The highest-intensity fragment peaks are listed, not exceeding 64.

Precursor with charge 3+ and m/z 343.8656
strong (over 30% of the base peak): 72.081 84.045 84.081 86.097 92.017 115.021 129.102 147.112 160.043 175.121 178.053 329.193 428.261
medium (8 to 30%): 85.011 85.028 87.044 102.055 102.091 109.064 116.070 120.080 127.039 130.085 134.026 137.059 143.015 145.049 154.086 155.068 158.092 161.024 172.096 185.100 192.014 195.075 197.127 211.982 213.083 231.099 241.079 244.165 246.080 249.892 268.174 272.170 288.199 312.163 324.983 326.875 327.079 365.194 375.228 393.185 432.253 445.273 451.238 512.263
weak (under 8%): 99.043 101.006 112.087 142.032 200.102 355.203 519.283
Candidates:
1. KRPESGSIR [90%]
Molecular formula: C42H76N16O14
Theoretical neutral mass: 1028.5727 Da
Error: +2.2 ppm
Explained intensity: 21%
Protein match: SLIT-ROBO Rho GTPase-activating protein 2 (Srgap2, Q91Z67)
Position in protein: 839-847
Residues whose order the peaks leave open: R2-E4
Annotation:
* 84.045 = Imm-E-H2O
* 84.081 = Imm-K-NH3
* 86.097 = Imm-L/I
* 102.055 = Imm-E
* 112.087 = Imm-R-NH3
* 158.092 = y1-NH3
* 175.121 = y1
* 268.174 = b2-NH3
* 288.199 = y2
* 375.228 = y3
* 432.253 = y4
* 451.238 = y8++
* 519.283 = y5

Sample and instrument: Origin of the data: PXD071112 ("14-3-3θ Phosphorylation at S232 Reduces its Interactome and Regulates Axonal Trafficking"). The sample was sourced from Mus musculus. The sample: material: cerebral cortex; genotype: 14-3-3θ S232A knock-in; sex: male; time: 3 months of age; extract: anti-14-3-3θ immunoprecipitation. The enzyme used for digestion was trypsin. Which instrument and fragmentation? LTQ Orbitrap Velos and HCD.